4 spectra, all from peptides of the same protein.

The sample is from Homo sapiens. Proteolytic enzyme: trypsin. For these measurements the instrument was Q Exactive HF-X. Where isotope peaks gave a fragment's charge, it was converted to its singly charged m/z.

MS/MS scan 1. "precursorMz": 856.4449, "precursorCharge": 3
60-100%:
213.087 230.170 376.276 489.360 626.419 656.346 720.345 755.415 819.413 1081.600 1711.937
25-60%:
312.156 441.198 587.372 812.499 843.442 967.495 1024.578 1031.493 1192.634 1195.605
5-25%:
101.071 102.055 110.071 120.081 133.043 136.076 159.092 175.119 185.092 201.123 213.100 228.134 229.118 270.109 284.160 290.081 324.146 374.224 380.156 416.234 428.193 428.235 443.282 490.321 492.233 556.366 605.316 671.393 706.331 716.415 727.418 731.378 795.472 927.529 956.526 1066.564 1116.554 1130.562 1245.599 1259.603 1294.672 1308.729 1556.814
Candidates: {"(+229.16)-M(+15.99)DIDVPDVEVQGPDWHLK(+229.16)": "high, 99%"}
Peak labels: y1 (376.276), y2 (489.360), y3 (626.419), y4 (812.499), y5 (927.529), y6 (1024.578), y7 (1081.600), y9 (1308.729), b2 (492.233), b3 (605.316), b4 (720.345), b5 (819.413), b7 (1031.493), b8 (1130.562), b9 (1259.603), y4-NH3 (795.472), y8-NH3 (1192.634), b2-CH4SO (428.235), b4-CH4SO (656.346), b5-CH4SO (755.415), b7-CH4SO (967.495), b8-CH4SO (1066.564), b9-CH4SO (1195.605), b10-CH4SO (1294.672), PD-CO internal (185.092), DI-CO internal (201.123), PD internal (213.087), VQ internal (228.134), DI internal (229.118), GPD internal (270.109), DVP internal (312.156), WH internal (324.146), PDVE internal (441.198), Q immonium (101.071), E immonium (102.055), H immonium (110.071), W immonium (159.092), whole tag (230.170)

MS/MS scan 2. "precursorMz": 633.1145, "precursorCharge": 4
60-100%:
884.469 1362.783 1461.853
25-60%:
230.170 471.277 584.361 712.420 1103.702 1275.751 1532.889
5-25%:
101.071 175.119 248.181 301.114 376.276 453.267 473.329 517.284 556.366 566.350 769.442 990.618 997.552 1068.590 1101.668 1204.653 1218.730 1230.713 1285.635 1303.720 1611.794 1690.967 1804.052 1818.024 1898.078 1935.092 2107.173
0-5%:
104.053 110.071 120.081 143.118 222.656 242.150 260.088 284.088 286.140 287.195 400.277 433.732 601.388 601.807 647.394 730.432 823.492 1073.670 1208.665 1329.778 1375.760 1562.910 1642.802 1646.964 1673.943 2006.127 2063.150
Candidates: {"(+229.16)-GPSLQGDLAVSGDIK(+229.16)C(+57.02)PK(+229.16)": "high, 99%"}
Peak labels: y1 (376.276), y2 (473.329), y4 (990.618), y5 (1103.702), y6 (1218.730), y7 (1275.751), y8 (1362.783), y9 (1461.853), y10 (1532.889), y11++ (823.492), y13 (1818.024), b1 (287.195), b3 (471.277), b4 (584.361), b5 (712.420), b6 (769.442), b7 (884.469), b8 (997.552), b9 (1068.590), b3-H2O (453.267), b4-H2O (566.350), a4 (556.366), LQ internal (242.150), SGD internal (260.088), GDL internal (286.140), QGD internal (301.114), Q immonium (101.071), whole tag (230.170)

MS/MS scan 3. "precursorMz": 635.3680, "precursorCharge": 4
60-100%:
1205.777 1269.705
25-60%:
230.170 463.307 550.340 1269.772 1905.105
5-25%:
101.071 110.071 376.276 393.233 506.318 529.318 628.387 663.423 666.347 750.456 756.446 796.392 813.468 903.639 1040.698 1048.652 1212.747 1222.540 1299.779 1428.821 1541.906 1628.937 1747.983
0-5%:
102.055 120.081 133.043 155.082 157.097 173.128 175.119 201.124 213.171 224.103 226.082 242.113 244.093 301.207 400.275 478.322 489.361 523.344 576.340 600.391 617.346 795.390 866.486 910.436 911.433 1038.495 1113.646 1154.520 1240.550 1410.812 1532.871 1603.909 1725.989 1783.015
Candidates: {"(+229.16)-AVEVQGPSLESGDHGK(+229.16)IK(+229.16)": "high, 99%"}
Peak labels: y1 (376.276), y2 (489.361), y4 (903.639), y5 (1040.698), y7 (1212.747), y8 (1299.779), y9 (1428.821), y10 (1541.906), y11 (1628.937), y12 (1725.989), y13 (1783.015), b1 (301.207), b2 (400.275), b3 (529.318), b4 (628.387), b5 (756.446), b6 (813.468), y9-H2O (1410.812), a4 (600.391), GPS-H2O internal (224.103), GPS internal (242.113), Q immonium (101.071), E immonium (102.055), H immonium (110.071), whole tag (230.170)

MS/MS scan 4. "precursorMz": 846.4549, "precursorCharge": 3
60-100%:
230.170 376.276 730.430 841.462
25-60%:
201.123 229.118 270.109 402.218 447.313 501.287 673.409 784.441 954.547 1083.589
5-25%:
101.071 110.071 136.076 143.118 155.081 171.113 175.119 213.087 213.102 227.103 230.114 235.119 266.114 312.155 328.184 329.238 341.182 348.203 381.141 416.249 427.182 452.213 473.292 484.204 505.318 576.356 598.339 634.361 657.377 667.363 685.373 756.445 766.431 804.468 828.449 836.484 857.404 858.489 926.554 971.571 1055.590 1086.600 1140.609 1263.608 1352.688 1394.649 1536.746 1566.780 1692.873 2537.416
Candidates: {"(+229.16)-GDVPSVGLEGPDVDLQGPEAK(+229.16)": "high, 99%"}
Peak labels: y1 (376.276), y2 (447.313), y3 (576.356), y4 (673.409), y5 (730.430), y6 (858.489), y7 (971.571), y8 (1086.600), b2 (402.218), b3 (501.287), b4 (598.339), b5 (685.373), b6 (784.441), b7 (841.462), b8 (954.547), b9 (1083.589), b10 (1140.609), b12 (1352.688), b14 (1566.780), b5-H2O (667.363), b6-H2O (766.431), a3 (473.292), a5 (657.377), a6 (756.445), a8 (926.554), a9 (1055.590), GL-CO internal (143.118), GP internal (155.081), GL internal (171.113), DL-CO internal (201.123), PD internal (213.087), PE internal (227.103), DL internal (229.118), GPD internal (270.109), DVP internal (312.155), VDL internal (328.184), PSVG internal (341.182), PDVD internal (427.182), Q immonium (101.071), whole tag (230.170)

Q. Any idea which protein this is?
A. Neuroblast differentiation-associated protein AHNAK (AHNAK, Q09666).